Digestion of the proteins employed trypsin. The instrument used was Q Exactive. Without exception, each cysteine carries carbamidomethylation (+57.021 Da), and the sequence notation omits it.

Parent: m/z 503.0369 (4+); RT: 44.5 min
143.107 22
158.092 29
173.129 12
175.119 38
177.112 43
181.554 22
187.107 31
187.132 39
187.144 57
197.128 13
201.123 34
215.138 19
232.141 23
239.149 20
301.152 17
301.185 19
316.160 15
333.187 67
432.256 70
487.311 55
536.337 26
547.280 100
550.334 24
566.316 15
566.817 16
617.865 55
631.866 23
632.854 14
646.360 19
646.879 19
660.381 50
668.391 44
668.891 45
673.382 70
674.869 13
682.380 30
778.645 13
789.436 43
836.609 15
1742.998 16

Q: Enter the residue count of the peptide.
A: The peptide has 18 residues.

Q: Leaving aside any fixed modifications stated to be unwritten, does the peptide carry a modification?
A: No, none.

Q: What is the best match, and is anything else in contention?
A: TITVTRRVTAYTVDVTGR
Probability: 99%
Competing matches: none

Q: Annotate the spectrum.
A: 175.119 is y1+ +R, 232.141 is y2+ +G, 333.187 is y3+ +T, 432.256 is y4+ +V, 547.280 is y5+ +D, 646.360 is y6+ +V, 215.138 is b2+ +TI, 550.334 is b10++, 631.866 is b11++ +Y, 682.380 is b12++ +T, 789.436 is b14++ +VD, 158.092 is y1-NH3+, 316.160 is y3-NH3+, 197.128 is b2-H2O+, 673.382 is b12-H2O++, 187.144 is a2+, 173.129 is TV-CO internal, 201.123 is TV internal